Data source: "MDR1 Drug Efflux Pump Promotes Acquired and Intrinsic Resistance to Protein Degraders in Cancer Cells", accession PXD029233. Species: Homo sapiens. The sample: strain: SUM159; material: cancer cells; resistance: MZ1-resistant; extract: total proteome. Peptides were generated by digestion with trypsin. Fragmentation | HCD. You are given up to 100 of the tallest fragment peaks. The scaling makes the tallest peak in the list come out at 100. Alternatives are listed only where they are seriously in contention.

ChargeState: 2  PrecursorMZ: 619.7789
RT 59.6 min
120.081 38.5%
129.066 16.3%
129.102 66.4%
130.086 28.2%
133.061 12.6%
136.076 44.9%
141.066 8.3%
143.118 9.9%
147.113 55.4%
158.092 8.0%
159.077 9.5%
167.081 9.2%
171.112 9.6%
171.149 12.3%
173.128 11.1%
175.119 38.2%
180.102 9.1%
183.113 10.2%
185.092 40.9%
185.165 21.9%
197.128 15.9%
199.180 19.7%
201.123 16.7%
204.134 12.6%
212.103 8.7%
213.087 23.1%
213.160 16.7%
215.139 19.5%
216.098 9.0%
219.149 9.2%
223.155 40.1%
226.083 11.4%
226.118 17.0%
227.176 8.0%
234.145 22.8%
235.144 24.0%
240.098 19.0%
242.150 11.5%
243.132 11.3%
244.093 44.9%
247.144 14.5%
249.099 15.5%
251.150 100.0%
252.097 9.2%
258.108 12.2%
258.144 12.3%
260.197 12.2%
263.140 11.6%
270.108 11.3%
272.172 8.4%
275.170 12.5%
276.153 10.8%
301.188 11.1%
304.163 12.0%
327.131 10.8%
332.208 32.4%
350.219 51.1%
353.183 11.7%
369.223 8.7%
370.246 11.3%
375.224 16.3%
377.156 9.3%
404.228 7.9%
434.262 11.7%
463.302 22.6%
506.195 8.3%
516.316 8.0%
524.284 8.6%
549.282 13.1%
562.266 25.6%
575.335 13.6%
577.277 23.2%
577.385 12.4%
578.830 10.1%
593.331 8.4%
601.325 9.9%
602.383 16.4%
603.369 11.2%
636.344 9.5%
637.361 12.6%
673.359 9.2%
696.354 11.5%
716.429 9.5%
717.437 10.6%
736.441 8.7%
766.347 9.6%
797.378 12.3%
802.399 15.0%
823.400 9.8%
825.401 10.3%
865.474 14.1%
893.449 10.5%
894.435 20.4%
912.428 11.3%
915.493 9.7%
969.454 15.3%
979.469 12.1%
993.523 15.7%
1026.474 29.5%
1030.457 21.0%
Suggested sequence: DPGGSEFDSISK (confidence 0.99)
Modifications: none
Calculated mass: 1237.5463 Da
Error: -2.4 ppm
Source protein: Protein ILRUN (ILRUN, Q9H6K1)
Location: 229-240
Species: Homo sapiens
Observed mass: 1237.543 Da
Fragment annotation:
120.081 → immonium F
129.102 → y1-H2O+
130.086 → y1-NH3+
147.113 → y1+
185.092 → a2+
212.103 → internal PGG
213.087 → b2+
234.145 → y2+
252.097 → b3-H2O+
270.108 → b3+
327.131 → b4+
434.262 → y4+
549.282 → y5+
562.266 → y11++
696.354 → y6+
825.401 → y7+
894.435 → y8-H2O+
912.428 → y8+
969.454 → y9+
1026.474 → y10+